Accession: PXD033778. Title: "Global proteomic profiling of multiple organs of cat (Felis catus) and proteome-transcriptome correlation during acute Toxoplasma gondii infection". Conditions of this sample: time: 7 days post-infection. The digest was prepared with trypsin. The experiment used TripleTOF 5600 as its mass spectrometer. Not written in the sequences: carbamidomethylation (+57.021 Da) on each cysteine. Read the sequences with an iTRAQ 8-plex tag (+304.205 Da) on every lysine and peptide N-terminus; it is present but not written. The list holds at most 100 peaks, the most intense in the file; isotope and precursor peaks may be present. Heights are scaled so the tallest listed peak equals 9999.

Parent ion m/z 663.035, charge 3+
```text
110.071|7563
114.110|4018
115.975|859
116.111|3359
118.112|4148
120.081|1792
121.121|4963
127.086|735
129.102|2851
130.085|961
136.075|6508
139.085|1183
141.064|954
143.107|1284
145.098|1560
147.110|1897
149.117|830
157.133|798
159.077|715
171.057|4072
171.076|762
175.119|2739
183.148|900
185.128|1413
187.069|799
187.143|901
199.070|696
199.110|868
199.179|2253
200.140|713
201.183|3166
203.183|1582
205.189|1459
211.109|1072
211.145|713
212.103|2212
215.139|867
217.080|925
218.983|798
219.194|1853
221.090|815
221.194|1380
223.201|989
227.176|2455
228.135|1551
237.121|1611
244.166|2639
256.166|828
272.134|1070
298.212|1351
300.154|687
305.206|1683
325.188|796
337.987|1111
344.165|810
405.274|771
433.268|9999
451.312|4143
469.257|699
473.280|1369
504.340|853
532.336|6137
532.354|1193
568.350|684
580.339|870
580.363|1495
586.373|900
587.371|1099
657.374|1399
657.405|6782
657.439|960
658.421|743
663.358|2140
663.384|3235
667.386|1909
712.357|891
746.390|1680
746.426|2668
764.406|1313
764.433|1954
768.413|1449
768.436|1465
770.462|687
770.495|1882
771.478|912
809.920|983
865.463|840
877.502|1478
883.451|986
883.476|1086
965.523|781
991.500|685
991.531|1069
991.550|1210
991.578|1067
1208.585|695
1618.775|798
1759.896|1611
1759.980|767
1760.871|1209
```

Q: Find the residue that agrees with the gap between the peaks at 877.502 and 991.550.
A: Difference 114.048, in line with asparagine (N) (residue mass 114.043).

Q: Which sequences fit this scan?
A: QVMTLNLDTSEK (almost certain, 99%)

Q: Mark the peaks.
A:
tag reporter 114.110
tag reporter 116.111
tag reporter 118.112
tag reporter 121.121
y3-H2O^2 325.188
a1 405.274
b1 433.268
y1 451.312
a2 504.340
b2 532.336
y2 580.363
precursor-NH3^3 657.374
y3 667.386
b4-H2O 746.426
b4 764.433
y4 768.436
y5-H2O 865.463
b5 877.502
y5 883.476
b6 991.550

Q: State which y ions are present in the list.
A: y1, y2, y3, y4 and y5.

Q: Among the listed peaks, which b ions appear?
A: b1, b2, b4, b5 and b6.